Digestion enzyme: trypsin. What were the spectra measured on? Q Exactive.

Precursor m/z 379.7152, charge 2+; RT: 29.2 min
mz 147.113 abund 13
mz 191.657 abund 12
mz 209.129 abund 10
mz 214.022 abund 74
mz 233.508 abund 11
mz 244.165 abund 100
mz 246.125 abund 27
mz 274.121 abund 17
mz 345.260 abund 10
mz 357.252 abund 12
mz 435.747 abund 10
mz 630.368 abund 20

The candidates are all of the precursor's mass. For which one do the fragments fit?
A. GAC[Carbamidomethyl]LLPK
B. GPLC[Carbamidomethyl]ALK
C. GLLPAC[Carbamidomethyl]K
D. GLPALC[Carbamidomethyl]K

It is A, GAC[Carbamidomethyl]LLPK. Count of matched b and y ions: 4 for A, 1 for B, 1 for C and 1 for D.

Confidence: confident
Assigned peaks:
- y1, 147.113
- y2, 244.165
- C[Carbamidomethyl]L-CO internal, 246.125
- C[Carbamidomethyl]L internal, 274.121
- y3, 357.252
- y5, 630.368